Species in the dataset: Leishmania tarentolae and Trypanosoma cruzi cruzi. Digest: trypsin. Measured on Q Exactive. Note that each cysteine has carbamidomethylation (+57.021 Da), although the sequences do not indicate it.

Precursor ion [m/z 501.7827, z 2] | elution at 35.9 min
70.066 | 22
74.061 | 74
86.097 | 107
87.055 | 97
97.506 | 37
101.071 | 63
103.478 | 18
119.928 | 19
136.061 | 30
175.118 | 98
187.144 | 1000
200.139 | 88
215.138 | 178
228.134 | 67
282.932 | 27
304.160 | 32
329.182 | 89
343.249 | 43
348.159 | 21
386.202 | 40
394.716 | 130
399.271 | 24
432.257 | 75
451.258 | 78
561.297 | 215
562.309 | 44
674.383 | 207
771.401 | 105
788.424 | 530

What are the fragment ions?
y1 +R 175.118, y2 +E 304.160, y3 +K 432.257, y4 +E 561.297, y5 +I 674.383, y6 +N 788.424, y6²⁺ 394.716, y7²⁺ +L 451.258, b2 +TL 215.138, b3 +N 329.182, y6-NH3 771.401, y6-NH3²⁺ 386.202, a1 74.061, a2 187.144, internal LN-CO 200.139, internal LN 228.134, L/I immonium 86.097, N immonium 87.055

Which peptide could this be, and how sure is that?
1. TLNIEKER (0.99)

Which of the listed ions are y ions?
y1, y2, y3, y4, y5, y6 and y7.

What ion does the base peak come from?
The signal at m/z 187.144 is annotated a2: the first 2 residues (TL), charge 1+, minus CO.